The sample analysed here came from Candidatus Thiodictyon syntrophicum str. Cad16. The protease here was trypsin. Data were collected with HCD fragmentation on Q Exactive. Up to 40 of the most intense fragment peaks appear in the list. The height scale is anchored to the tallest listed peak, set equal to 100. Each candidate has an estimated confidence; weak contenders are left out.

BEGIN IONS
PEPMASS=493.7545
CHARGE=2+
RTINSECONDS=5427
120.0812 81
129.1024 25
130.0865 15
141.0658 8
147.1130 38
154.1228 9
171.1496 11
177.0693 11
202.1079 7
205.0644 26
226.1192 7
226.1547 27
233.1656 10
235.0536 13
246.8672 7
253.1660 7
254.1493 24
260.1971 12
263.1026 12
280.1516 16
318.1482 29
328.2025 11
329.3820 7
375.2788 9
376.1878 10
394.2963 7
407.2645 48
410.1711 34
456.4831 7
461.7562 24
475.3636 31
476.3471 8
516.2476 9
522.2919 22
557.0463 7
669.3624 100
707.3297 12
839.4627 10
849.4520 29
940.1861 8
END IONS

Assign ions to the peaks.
[(120.0812, "imm. F"), (129.1024, "y1-H2O"), (130.0865, "y1-NH3"), (141.0658, "b2-CH4SO"), (147.1130, "y1"), (177.0693, "a2"), (205.0644, "b2"), (254.1493, "b3-CH4SO"), (260.1971, "y2"), (263.1026, "int(FD)"), (318.1482, "b3"), (376.1878, "int(LFD)"), (407.2645, "y3"), (410.1711, "int(FDF)"), (461.7562, "prec-CH4SO++"), (516.2476, "b5-CH4SO"), (522.2919, "y4"), (669.3624, "y5"), (839.4627, "y7")]

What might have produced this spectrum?
M[+15.9949]GLFDFLK - 0.99